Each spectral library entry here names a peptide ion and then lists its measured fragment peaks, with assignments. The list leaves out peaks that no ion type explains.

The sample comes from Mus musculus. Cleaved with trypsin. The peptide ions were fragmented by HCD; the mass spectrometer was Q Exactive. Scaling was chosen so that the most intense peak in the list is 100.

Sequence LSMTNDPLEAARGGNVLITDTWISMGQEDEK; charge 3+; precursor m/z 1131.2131
-----
276.16,8 <y2>
314.15,9 <b3-H2O>
331.13,7 <TND internal>
340.19,6 <PLE internal>
391.18,8 <y3>
433.21,7 <b4>
462.17,10 <MTND internal>
520.23,7 <y4>
644.27,8 <b6-H2O>
662.28,24 <b6>
705.31,39 <y6>
764.36,6 <b15++>
804.90,8 <b16-H2O++>
805.39,12 <b16-NH3++>
813.90,18 <b16++>
836.35,24 <y7>
861.44,8 <b17-H2O++>
870.45,12 <b17++>
923.38,100 <y8>
926.99,11 <b18++>
1036.46,65 <y9>
1076.54,7 <b21-H2O++>
1085.54,10 <b21++>
1160.57,8 <y21++>
1196.09,11 <y22++>
1222.54,32 <y10>
1260.61,7 <y23++>
1299.64,7 <b12>
1323.59,28 <y11>
1356.67,8 <b13>
1365.68,51 <y25++>
1423.19,14 <y26++>
1438.62,26 <y12>
1480.21,15 <y27++>
1539.67,63 <y13>
1626.79,13 <b16>
1652.75,25 <y14>
1739.89,11 <b17>
1852.97,8 <b18>
-----
Confidence: very strong

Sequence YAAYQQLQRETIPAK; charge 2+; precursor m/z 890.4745
-----
129.10,8 <y1-H2O>
130.09,6 <y1-NH3>
136.08,5 <imm. Y>
141.10,4 <PA-CO internal>
147.11,19 <y1>
169.10,5 <PA internal>
200.14,2 <y2-H2O>
207.11,4 <a2>
218.15,9 <y2>
235.11,7 <b2>
297.19,5 <y3-H2O>
306.14,8 <b3>
315.20,100 <y3>
428.29,5 <y4>
441.21,1 <a4>
469.21,3 <b4>
529.33,2 <y5>
597.27,1 <b5>
626.31,4 <b10++>
656.37,1 <y11++>
667.83,13 <b11-H2O++>
676.83,6 <b11++>
724.37,3 <b12-H2O++>
737.91,4 <y12++>
773.42,5 <y13++>
814.47,2 <y7>
881.47,4 <prec-H2O++>
881.96,10 <prec-NH3++>
942.54,4 <y8>
1055.63,4 <y9>
1122.57,2 <b9>
1183.68,5 <y10>
1251.62,3 <b10>
1294.72,1 <y11-NH3>
1311.74,4 <y11>
1352.67,9 <b11>
1437.75,20 <a12>
1465.75,72 <b12>
1633.83,3 <b14>
-----
Confidence: very strong

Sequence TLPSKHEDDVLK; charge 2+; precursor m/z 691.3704
-----
110.07,10 <imm. H>
129.10,23 <y1-H2O>
130.09,10 <y1-NH3>
147.11,23 <y1>
187.14,42 <a2>
215.14,14 <b2>
260.20,7 <y2>
313.19,12 <PSK internal>
359.27,5 <y3>
428.21,8 <y7++>
575.30,7 <y10-H2O++>
584.31,100 <y10++>
718.36,5 <y6>
855.43,16 <y7>
1167.60,22 <y10>
-----
Confidence: very strong